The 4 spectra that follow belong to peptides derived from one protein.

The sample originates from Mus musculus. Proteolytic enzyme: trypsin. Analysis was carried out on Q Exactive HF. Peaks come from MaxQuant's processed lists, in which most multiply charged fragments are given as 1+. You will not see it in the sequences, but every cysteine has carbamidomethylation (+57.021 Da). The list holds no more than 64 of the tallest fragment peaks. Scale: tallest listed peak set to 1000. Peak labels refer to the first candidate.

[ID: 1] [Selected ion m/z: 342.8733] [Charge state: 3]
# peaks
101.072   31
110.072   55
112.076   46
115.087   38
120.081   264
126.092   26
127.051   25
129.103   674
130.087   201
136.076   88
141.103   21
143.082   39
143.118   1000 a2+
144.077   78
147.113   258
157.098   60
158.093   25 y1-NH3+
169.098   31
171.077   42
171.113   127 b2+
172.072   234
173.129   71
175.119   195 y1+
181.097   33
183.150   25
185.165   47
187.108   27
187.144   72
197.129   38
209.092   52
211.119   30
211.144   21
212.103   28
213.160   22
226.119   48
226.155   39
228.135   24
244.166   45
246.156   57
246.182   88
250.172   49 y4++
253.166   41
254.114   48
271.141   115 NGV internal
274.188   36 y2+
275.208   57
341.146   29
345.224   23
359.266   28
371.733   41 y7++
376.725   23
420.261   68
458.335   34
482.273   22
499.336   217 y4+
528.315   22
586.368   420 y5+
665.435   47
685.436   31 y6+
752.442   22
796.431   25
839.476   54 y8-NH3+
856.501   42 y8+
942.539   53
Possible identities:
  GINGVSPKVR | 99%

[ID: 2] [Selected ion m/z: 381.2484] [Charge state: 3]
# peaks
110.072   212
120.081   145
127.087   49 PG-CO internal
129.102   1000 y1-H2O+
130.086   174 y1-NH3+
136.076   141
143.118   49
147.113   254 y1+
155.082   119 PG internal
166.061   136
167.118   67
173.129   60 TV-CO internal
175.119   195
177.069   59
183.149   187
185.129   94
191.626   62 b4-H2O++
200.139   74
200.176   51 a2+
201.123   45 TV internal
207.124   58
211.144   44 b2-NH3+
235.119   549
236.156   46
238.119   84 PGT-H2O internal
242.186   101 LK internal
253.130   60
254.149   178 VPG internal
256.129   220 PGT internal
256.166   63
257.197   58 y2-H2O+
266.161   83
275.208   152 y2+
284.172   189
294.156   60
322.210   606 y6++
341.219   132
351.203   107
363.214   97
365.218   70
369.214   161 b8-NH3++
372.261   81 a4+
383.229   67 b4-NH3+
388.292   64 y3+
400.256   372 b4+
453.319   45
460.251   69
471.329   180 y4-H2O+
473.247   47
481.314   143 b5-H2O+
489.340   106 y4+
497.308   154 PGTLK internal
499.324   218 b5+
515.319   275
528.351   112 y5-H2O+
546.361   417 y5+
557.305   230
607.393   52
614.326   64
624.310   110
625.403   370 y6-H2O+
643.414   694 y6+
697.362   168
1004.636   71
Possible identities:
  KVATVPGTLKK | 99%

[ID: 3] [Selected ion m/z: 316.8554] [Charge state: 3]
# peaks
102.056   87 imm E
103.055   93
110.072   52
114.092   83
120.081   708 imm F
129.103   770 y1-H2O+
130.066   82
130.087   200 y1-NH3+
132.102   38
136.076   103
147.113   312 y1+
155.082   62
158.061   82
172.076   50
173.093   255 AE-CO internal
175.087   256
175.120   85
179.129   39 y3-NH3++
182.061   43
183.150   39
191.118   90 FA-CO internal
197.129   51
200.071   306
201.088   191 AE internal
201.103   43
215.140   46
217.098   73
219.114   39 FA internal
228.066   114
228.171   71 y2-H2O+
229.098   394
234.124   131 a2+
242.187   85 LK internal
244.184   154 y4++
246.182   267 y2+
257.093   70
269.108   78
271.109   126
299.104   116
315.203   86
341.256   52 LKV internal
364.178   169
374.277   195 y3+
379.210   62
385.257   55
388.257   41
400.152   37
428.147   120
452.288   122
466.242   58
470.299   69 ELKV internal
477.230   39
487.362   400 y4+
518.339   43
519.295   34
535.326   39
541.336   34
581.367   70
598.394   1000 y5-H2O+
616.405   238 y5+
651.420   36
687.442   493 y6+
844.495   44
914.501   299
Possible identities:
  NFAELKVK | 99%

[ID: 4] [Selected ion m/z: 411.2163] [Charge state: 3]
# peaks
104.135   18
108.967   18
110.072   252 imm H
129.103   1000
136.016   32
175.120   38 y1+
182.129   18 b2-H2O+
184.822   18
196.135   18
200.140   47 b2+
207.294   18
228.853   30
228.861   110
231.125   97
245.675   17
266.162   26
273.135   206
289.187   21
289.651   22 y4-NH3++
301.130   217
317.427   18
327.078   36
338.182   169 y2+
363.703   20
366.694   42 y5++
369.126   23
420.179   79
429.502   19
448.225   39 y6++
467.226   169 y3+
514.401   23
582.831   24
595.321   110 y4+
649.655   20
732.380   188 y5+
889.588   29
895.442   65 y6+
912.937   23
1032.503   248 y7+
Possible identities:
  AKHYHKEYR | 99%

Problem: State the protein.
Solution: Large ribosomal subunit protein uL30 (Rpl7, P14148).

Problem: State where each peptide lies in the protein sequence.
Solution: KVATVPGTLKK (10-20), NFAELKVK (46-53), AKHYHKEYR (76-84), GINGVSPKVR (119-128).

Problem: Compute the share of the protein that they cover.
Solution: Covered: 38 of 270 residues = 14%.